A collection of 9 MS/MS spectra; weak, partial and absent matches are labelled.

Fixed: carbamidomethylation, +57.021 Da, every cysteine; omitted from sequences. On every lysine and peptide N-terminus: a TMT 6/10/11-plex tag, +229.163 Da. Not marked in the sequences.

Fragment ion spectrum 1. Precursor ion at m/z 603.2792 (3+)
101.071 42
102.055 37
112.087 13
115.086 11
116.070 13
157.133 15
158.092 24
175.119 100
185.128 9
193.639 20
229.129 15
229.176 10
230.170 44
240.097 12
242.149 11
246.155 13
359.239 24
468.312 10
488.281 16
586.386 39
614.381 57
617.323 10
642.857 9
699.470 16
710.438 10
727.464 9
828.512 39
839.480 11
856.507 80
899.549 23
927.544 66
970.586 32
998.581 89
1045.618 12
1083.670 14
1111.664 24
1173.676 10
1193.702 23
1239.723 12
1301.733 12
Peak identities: no assignments
Best hit: no reliable match

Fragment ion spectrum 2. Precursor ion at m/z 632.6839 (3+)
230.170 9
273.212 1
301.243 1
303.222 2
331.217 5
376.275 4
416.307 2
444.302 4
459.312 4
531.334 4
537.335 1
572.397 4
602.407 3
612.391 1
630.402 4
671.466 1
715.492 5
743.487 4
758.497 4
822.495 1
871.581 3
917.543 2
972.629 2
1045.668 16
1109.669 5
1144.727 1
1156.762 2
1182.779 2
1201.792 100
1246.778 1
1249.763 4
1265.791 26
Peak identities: no assignments
Best hit: no peptide assigned

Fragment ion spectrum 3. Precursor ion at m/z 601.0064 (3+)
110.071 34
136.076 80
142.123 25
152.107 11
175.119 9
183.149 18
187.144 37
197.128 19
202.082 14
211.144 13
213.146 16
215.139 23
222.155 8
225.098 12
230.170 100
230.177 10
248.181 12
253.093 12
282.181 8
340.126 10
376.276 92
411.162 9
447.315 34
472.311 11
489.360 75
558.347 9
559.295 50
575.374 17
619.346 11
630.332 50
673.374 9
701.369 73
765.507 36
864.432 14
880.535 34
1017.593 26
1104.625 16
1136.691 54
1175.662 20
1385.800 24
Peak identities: no assignments
Best hit: no confident match

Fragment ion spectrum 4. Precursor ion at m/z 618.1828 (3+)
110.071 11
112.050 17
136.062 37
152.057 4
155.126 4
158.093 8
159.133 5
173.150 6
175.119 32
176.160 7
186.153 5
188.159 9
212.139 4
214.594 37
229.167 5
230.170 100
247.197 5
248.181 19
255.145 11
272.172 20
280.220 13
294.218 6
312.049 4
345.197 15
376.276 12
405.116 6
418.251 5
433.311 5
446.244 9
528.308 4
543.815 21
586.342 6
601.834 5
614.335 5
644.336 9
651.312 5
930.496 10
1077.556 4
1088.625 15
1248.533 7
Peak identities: no assignments
Best hit: not identified

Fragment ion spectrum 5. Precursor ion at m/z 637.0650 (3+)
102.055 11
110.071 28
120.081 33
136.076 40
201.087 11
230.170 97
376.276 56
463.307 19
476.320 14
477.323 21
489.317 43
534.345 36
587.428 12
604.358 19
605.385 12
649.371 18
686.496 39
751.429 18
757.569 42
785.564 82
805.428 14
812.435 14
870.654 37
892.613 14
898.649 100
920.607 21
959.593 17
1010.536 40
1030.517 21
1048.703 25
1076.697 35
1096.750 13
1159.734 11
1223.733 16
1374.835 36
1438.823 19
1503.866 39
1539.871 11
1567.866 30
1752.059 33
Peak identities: no assignments
Best hit: no reliable match

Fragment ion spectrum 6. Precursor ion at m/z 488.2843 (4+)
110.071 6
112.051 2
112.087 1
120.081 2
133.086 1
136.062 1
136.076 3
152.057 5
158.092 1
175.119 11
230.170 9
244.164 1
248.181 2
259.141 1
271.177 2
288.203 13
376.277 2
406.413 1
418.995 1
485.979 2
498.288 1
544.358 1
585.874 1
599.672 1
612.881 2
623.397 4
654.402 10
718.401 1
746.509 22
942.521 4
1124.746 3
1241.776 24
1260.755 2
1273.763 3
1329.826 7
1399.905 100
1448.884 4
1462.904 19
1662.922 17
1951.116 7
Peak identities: no assignments
Best hit: no confident match

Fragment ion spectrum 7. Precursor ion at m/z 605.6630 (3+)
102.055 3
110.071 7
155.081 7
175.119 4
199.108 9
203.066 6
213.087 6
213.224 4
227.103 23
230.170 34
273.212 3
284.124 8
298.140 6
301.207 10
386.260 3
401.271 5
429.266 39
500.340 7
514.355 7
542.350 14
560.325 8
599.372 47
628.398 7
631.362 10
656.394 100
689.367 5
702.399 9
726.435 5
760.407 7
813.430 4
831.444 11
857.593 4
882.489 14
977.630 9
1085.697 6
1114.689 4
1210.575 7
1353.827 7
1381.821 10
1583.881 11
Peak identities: no assignments
Best hit: unknown

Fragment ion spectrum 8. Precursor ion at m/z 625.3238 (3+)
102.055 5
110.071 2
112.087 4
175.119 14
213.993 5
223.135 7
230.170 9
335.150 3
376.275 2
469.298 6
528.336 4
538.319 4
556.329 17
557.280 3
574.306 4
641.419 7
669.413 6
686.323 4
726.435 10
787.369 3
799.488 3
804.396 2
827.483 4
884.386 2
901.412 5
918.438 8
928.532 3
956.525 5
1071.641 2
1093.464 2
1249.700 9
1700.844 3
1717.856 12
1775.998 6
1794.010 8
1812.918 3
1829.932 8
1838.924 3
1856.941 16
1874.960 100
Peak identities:
175.119,y1+
528.336,b3+
726.435,b5+
827.483,b6+
928.532,b7+
557.280,y6-CH4SO+
799.488,a6+
112.087,imm. R-NH3
230.170,tag ion
Best hit: NALTPTTIPDGM(ox)GANR
Chance of being right: 0.45
Other candidates: none found

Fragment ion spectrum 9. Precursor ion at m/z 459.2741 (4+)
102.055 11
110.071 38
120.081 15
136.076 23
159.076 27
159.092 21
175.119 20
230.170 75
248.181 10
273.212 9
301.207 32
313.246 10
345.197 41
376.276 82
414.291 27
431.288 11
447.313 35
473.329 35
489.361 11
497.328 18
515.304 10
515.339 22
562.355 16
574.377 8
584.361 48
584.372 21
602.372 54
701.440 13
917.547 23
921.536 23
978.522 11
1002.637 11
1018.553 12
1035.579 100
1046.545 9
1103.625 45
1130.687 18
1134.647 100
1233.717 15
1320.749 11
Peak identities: no assignments
Best hit: no peptide assigned

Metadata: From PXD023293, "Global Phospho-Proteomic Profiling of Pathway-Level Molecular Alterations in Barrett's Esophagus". Species of origin: Homo sapiens. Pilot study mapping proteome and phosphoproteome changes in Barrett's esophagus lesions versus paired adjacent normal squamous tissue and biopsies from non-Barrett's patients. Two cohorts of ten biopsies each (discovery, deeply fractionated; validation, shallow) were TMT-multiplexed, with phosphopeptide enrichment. Cleaved with trypsin. Run on Q Exactive HF-X. These are deconvoluted peaks, so an ion of higher charge, the precursor included, can appear at its 1+ m/z.